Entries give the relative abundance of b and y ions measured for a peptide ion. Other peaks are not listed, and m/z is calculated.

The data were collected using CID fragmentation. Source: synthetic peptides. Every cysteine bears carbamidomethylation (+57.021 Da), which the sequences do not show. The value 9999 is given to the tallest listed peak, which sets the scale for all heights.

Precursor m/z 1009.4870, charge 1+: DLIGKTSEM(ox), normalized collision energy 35
342.202 ... 900 <b3>
382.128 ... 200 <y3>
399.224 ... 1200 <b4>
483.176 ... 600 <y4>
527.319 ... 2099 <b5>
611.271 ... 1800 <y5>
628.366 ... 6098 <b6>
668.292 ... 7099 <y6>
715.398 ... 2099 <b7>
781.376 ... 3100 <y7>
844.441 ... 9999 <b8>
894.460 ... 5097 <y8>

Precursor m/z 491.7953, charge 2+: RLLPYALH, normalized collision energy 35
156.077 ... 3300 <y1>
269.161 ... 900 <y2>
270.192 ... 200 <b2>
340.198 ... 300 <y3>
357.719 ... 400 <b6++>
383.277 ... 1000 <b3>
480.329 ... 200 <b4>
503.261 ... 100 <y4>
600.314 ... 900 <y5>
643.393 ... 800 <b5>
713.398 ... 200 <y6>
714.430 ... 2700 <b6>
826.482 ... 200 <y7>
827.514 ... 9999 <b7>

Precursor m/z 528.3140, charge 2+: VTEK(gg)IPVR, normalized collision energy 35
175.119 ... 600 <y1>
201.123 ... 700 <b2>
274.187 ... 200 <y2>
330.166 ... 100 <b3>
343.198 ... 200 <b5++>
363.735 ... 500 <y5++>
371.240 ... 9999 <y3>
428.256 ... 3200 <y6++>
478.780 ... 4399 <y7++>
484.324 ... 3701 <y4>
572.304 ... 1400 <b4>
685.388 ... 6000 <b5>
726.462 ... 2300 <y5>
782.441 ... 200 <b6>
855.505 ... 2900 <y6>
881.509 ... 700 <b7>
956.552 ... 300 <y7>

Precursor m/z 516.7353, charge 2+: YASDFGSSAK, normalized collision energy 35
235.108 ... 3701 <b2>
305.182 ... 300 <y3>
322.140 ... 600 <b3>
392.214 ... 200 <y4>
399.685 ... 100 <y8++>
437.167 ... 800 <b4>
449.235 ... 1200 <y5>
584.235 ... 400 <b5>
596.304 ... 1200 <y6>
711.331 ... 1000 <y7>
728.289 ... 100 <b7>
798.363 ... 9999 <y8>
869.400 ... 800 <y9>

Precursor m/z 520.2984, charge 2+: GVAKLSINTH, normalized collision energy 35
156.077 ... 1771 <y1>
157.097 ... 417 <b2>
228.134 ... 729 <b3>
257.124 ... 1250 <y2>
356.229 ... 1562 <b4>
371.167 ... 2084 <y3>
392.240 ... 208 <b8++>
406.735 ... 3230 <y7++>
442.253 ... 6562 <y8++>
442.764 ... 2605 <b9++>
469.313 ... 4687 <b5>
484.251 ... 2396 <y4>
491.788 ... 1250 <y9++>
556.345 ... 1250 <b6>
571.283 ... 8539 <y5>
669.429 ... 1771 <b7>
684.367 ... 9999 <y6>
783.472 ... 1354 <b8>
812.462 ... 1666 <y7>
883.500 ... 2084 <y8>
884.520 ... 4480 <b9>

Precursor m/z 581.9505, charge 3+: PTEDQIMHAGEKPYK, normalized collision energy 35
199.108 ... 1489 <b2>
310.176 ... 851 <y2>
328.150 ... 425 <b3>
396.716 ... 638 <y7++>
407.229 ... 1489 <y3>
443.177 ... 1489 <b4>
465.246 ... 2127 <y8++>
476.713 ... 3403 <b8++>
512.232 ... 1489 <b9++>
530.766 ... 1064 <y9++>
535.324 ... 1064 <y4>
540.743 ... 425 <b10++>
571.236 ... 1701 <b5>
605.264 ... 1064 <b11++>
651.337 ... 1277 <y11++>
669.311 ... 851 <b12++>
684.320 ... 1489 <b6>
708.851 ... 2340 <y12++>
721.388 ... 1915 <y6>
773.372 ... 8935 <y13++>
792.425 ... 2340 <y7>
799.369 ... 1701 <b14++>
815.360 ... 2340 <b7>
823.896 ... 9999 <y14++>
929.484 ... 638 <y8>
1060.524 ... 213 <y9>

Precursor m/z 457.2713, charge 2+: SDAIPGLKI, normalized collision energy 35
203.066 ... 700 <b2>
260.197 ... 700 <y2>
274.103 ... 1800 <b3>
387.187 ... 4799 <b4>
391.724 ... 300 <b8++>
430.302 ... 100 <y4>
527.355 ... 9999 <y5>
640.439 ... 500 <y6>
654.346 ... 900 <b7>
711.476 ... 1500 <y7>
782.441 ... 700 <b8>

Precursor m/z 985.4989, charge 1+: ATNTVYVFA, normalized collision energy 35
388.183 ... 286 <b4>
487.251 ... 2571 <b5>
499.255 ... 714 <y4>
650.314 ... 2428 <b6>
749.383 ... 9857 <b7>
813.414 ... 286 <y7>
896.451 ... 9999 <b8>
914.462 ... 143 <y8>

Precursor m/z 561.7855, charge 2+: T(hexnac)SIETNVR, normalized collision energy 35
175.119 ... 300 <y1>
274.187 ... 300 <y2>
366.206 ... 4799 <y6++>
388.230 ... 1500 <y3>
392.166 ... 1200 <b2>
409.722 ... 600 <y7++>
489.278 ... 2099 <y4>
505.250 ... 2700 <b3>
618.321 ... 9701 <y5>
634.293 ... 400 <b4>
731.405 ... 9999 <y6>
818.437 ... 200 <y7>
849.384 ... 200 <b6>
948.452 ... 300 <b7>